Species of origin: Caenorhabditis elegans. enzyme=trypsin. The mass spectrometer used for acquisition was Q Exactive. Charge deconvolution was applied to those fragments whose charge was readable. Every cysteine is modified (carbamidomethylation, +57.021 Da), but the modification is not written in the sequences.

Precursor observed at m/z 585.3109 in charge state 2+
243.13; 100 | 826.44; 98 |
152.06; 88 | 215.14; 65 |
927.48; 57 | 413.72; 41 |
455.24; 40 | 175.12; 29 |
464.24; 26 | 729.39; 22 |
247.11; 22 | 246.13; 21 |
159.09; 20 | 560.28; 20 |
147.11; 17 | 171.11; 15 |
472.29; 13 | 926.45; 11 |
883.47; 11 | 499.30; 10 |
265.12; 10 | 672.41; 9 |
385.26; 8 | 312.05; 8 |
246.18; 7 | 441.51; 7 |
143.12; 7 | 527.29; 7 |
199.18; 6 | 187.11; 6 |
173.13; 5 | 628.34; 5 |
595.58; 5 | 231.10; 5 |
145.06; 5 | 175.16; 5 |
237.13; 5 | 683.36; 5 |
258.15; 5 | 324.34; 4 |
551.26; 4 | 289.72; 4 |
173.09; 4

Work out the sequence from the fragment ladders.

The precursor m/z of 585.3109 at charge 2+ translates to a neutral mass of 1168.607 Da.

Beginning at water plus a proton (19.018), read the y ions from the C-terminus:
y1 175.12: +156.10 = R
y3 385.26: +210.14 = a gap consistent with L/I + P
y4 499.30: +114.04 = N
y5 628.34: +129.04 = E
y6 729.39: +101.05 = T
y7 826.44: +97.05 = P
y8 927.48: +101.04 = T
Delta mass, final y ion to intact peptide (MH+): 242.13 = a gap consistent with E + L/I, or K + N

What the steps support is [242.13 Da]TPTEN[210.14 Da]R; they leave the rest open.

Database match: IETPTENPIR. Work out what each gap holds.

IE accounts for the 242.13 gap (calc. 242.127).
PI accounts for the 210.14 gap (calc. 210.137).
Calculated mass 1168.609 Da; observed 1168.607 Da.

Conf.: secure, 99%
Assignments:
175.12: y1
385.26: y3
499.30: y4
628.34: y5
729.39: y6
826.44: y7
413.72: y7²⁺
927.48: y8
464.24: y8²⁺
243.13: b2
455.24: y8-H2O²⁺
215.14: a2
231.10: internal ET